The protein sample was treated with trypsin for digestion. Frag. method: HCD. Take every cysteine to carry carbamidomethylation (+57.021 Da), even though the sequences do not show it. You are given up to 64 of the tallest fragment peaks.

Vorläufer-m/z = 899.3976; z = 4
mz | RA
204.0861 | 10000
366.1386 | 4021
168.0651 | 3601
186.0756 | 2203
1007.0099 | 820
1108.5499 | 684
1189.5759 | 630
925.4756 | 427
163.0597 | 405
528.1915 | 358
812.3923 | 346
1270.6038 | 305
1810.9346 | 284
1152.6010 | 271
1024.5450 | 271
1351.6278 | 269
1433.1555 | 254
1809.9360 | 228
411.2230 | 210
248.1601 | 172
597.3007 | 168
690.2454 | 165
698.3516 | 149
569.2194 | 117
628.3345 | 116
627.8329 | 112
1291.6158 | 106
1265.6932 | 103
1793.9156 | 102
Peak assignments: [(248.1601, "y2"), (411.2230, "y3"), (597.3007, "y4"), (698.3516, "y5"), (812.3923, "y6"), (925.4756, "y7"), (1024.5450, "y8"), (1152.6010, "y9"), (1265.6932, "y10"), (168.0651, "HexNAc-2H2O oxonium"), (186.0756, "HexNAc-H2O oxonium"), (204.0861, "HexNAc oxonium"), (366.1386, "HexHexNAc oxonium"), (528.1915, "Hex2HexNAc oxonium"), (1007.0099, "Y1++"), (1108.5499, "Y2++"), (1189.5759, "Y3++"), (1270.6038, "Y4++"), (1351.6278, "Y5++"), (1809.9360, "Y0"), (1810.9346, "Y0 isotope")]
Call: LN[Glycan:HexNAc4Hex6]DTTLQVLNTWYTK - 90%
Mods: an N-glycan of composition HexNAc4Hex6 on N2 | Molecular formula: C150H240N24O76 | Theoretical neutral mass: 3593.5653 Da | Precursor error: -1.1 ppm | Bond coverage: 9 of 14 | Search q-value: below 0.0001 | Precursor neutral mass: 3593.561 Da